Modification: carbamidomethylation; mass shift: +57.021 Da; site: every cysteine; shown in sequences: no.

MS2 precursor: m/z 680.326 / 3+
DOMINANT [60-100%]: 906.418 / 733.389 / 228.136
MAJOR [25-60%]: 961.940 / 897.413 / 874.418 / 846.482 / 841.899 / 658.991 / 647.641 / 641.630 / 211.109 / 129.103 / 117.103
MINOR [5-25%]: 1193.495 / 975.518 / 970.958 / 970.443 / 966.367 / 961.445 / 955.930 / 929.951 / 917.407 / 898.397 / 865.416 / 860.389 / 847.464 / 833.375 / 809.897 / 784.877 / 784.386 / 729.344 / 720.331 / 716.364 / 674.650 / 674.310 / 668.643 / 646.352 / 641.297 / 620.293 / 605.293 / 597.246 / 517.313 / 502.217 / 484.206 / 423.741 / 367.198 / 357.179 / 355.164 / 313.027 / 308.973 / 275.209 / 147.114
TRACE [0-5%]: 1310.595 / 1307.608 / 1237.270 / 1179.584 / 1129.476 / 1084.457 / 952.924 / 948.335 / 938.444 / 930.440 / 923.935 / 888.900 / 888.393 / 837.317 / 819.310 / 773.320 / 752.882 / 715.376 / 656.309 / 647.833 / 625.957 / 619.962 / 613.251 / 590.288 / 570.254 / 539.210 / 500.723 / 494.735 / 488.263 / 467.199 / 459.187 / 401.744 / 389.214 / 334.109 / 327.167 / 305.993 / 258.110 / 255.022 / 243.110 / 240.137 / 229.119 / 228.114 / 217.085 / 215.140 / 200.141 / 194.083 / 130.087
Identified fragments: {"147.114": "y1 +K", "275.209": "y2 +K", "517.313": "y4 +NQ", "646.352": "y5 +E", "733.389": "y6 +S", "367.198": "y6++", "846.482": "y7 +I", "423.741": "y7++", "975.518": "y8 +E", "488.263": "y8++", "1179.584": "y10 +GM[Oxidation]", "590.288": "y10++", "1310.595": "y11 +M", "720.331": "y12++ +E", "784.386": "y13++ +K", "841.899": "y14++ +D", "906.418": "y15++ +E", "970.443": "y16++ +Q", "228.136": "b2 +VQ", "357.179": "b3 +E", "729.344": "b6 +DKE", "860.389": "b7 +M", "917.407": "b8 +G", "1193.495": "b10 +M[Oxidation]E", "597.246": "b10++", "129.103": "y1-H2O", "130.087": "y1-NH3", "715.376": "y6-H2O", "716.364": "y6-NH3", "809.897": "y14-CH4SO++", "833.375": "y14-NH3++", "874.418": "y15-CH4SO++", "897.413": "y15-H2O++", "938.444": "y16-CH4SO++", "961.445": "y16-H2O++", "961.940": "y16-NH3++", "211.109": "b2-NH3", "200.141": "a2", "658.991": "prec-CH4SO+++", "674.310": "prec-H2O+++", "674.650": "prec-NH3+++", "217.085": "internal SE", "243.110": "internal NQ", "258.110": "internal QE", "334.109": "internal GM[Oxidation]E", "459.187": "internal SENQ", "502.217": "internal EDKE"}
Best hit: VQEDKEMGM[Oxidation]EISENQKK, 99%
Mods: oxidation on M9
Theoretical neutral mass: 2037.9347 Da
Intensity explained: 67%
Backbone bonds with an ion: 15 of 16
Protein: Spermatogenesis-associated protein 13 (SPATA13, Q96N96)
Taxon: Homo sapiens
Neutral mass: 2037.956 Da
Residues the ladder does not order: N14-Q15

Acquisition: Sample from Homo sapiens. Proteins were cut into peptides with trypsin. Fragmentation used: HCD.